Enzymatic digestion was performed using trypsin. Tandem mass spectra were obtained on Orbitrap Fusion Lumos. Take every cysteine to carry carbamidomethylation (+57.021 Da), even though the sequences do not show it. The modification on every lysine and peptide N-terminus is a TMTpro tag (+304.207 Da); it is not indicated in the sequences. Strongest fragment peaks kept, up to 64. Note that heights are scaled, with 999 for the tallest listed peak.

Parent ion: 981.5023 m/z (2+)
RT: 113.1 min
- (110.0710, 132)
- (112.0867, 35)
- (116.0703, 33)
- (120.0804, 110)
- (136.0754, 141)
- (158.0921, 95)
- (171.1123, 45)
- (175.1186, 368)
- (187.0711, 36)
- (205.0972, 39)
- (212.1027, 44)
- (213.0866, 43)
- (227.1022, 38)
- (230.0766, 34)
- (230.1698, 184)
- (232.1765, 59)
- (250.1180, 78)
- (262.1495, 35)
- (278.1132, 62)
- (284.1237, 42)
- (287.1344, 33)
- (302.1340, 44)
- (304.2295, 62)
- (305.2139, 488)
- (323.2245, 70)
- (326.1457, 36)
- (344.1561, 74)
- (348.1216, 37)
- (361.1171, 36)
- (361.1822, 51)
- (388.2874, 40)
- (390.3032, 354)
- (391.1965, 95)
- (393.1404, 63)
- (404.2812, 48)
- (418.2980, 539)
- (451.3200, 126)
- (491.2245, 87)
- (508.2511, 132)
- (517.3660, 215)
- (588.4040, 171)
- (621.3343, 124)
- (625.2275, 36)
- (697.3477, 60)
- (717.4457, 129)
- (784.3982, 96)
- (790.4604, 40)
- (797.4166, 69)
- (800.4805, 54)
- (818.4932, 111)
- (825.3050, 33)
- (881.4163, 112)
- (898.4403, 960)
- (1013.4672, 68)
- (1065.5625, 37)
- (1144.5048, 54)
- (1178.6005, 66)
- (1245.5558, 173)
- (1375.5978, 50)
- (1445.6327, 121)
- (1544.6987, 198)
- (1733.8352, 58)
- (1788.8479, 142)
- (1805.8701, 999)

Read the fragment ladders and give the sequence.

At charge 2+, a precursor m/z of 981.5023 gives a neutral mass of 1960.990 Da.

Starting from water plus a proton (19.018), the y series reads from the C-terminus:
y1 175.1186: +156.1008 = R
y? 361.1822: +186.0636 = perhaps W, or A + D, or E + G (order unknown)
y? 508.2511: +147.0689 = F
y? 621.3343: +113.0832 = L/I
y? 784.3982: +163.0639 = Y
y? 898.4403: +114.0421 = N
y? 1013.4672: +115.0269 = D
y? 1144.5048: +131.0376 = M
y? 1245.5558: +101.0510 = T
y? 1445.6327: +200.0769 = perhaps A + E (order unknown)
y? 1544.6987: +99.0660 = V
What is left from the last y ion to MH+: 417.30 = L/I with the terminal +304.21

Here is the b series, read from the N-terminus and starting from a proton (1.007):
b1 418.2980: +417.2907 = L/I with the terminal +304.21
b2 517.3660: +99.0680 = V
b3 588.4040: +71.0380 = A
b4 717.4457: +129.0417 = E
b5 818.4932: +101.0475 = T
b? 1178.6005: +360.1073 = a stretch that the mass alone does not identify

That gives LVAETMDNYLF[186.0636 Da]R; these steps do not settle the rest. L is written for L/I.

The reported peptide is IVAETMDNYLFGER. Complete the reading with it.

186.0636 Da is GE, whose residues add up to 186.064.
Whole peptide: calculated 1960.989 Da, measured 1960.990.

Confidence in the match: high
Peaks accounted for: 175.1186 (y1+), 361.1822 (y3+), 508.2511 (y4+), 621.3343 (y5+), 784.3982 (y6+), 898.4403 (y7+), 1013.4672 (y8+), 1144.5048 (y9+), 1245.5558 (y10+), 1445.6327 (y12+), 1544.6987 (y13+), 418.2980 (b1+), 517.3660 (b2+), 588.4040 (b3+), 717.4457 (b4+), 818.4932 (b5+), 1178.6005 (b8+), 158.0921 (y1-NH3+), 287.1344 (y2-NH3+), 344.1561 (y3-NH3+), 491.2245 (y4-NH3+), 881.4163 (y7-NH3+), 800.4805 (b5-H2O+), 390.3032 (a1+), 171.1123 (int. VA), 187.0711 (int. GE), 205.0972 (int. FG), 230.0766 (int. DN), 250.1180 (int. NY-CO), 278.1132 (int. NY), 284.1237 (int. AET-H2O), 302.1340 (int. AET), 348.1216 (int. TMD), 361.1171 (int. MDN), 391.1965 (int. NYL), 393.1404 (int. DNY), 112.0867 (immonium R-NH3), 120.0804 (immonium F), 136.0754 (immonium Y), 305.2139 (tag ion)